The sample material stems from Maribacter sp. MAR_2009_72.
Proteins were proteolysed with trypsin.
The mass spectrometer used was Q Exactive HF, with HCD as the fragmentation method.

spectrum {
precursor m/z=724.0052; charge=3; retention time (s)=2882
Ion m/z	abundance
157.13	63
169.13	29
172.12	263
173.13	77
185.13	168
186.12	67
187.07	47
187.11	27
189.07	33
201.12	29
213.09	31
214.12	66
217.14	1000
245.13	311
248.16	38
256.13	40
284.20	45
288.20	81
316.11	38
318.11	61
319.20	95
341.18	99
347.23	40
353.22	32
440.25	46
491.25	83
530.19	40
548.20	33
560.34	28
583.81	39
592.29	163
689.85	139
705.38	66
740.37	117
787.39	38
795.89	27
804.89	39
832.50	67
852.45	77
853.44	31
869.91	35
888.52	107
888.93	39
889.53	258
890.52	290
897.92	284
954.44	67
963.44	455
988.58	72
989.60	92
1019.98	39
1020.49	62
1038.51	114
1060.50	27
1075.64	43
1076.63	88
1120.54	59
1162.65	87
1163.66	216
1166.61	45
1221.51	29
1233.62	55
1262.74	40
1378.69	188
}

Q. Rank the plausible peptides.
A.
#1 MIMGEETPDKGEFITGDTAK: firm, 99%

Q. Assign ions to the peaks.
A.
319.20,y3
491.25,y5
592.29,y6
705.38,y7
852.45,y8
1038.51,y10
1166.61,y11
583.81,y11²⁺
1378.69,y13
689.85,y13²⁺
740.37,y14²⁺
804.89,y15²⁺
897.92,y17²⁺
963.44,y18²⁺
1019.98,y19²⁺
245.13,b2
201.12,y2-NH3
795.89,y15-H2O²⁺
888.93,y17-H2O²⁺
954.44,y18-H2O²⁺
217.14,a2
186.12,internal-KG
187.07,internal-GE
189.07,internal-MG
213.09,internal-PD
316.11,internal-GEE
318.11,internal-MGE
341.18,internal-PDK
1020.49,y19²⁺ iso1

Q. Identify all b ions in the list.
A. b2.

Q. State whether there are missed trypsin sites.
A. 1 skipped, after K10.

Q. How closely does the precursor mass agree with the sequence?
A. Theoretical m/z 724.0063; mass error -1.5 ppm.

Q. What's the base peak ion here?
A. At m/z 217.14 the ion is a2, which denotes the first 2 residues (MI), charge 1+, minus CO.